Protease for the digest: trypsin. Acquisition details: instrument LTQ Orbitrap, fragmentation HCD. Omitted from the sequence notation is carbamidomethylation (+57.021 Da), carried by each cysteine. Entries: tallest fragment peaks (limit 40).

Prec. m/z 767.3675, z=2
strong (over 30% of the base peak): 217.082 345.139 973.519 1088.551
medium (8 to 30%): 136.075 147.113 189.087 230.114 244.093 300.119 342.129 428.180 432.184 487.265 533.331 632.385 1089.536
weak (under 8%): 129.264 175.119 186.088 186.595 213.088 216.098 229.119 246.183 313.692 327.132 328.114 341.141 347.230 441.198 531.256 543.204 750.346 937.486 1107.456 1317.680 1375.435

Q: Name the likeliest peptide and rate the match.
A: SETQDPEDVSVTVK
ID confidence: 99%

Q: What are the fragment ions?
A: 973.519 is y9; 1088.551 is y10; 217.082 is b2; 345.139 is internal-TQD; 189.087 is a2; 230.114 is internal-TQ; 533.331 is y5; 147.113 is y1; 342.129 is internal-DPE; 244.093 is internal-QD; 300.119 is b3-H2O; 487.265 is y9^2+; 428.180 is b4-H2O; 543.204 is b5-H2O; 441.198 is internal-PEDV; 327.132 is internal-TQD-H2O; 246.183 is y2; 347.230 is y3; 213.088 is internal-DP; 216.098 is internal-QD-CO

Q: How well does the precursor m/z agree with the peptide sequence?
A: We calculate m/z 767.3676, so the error is -0.1 ppm.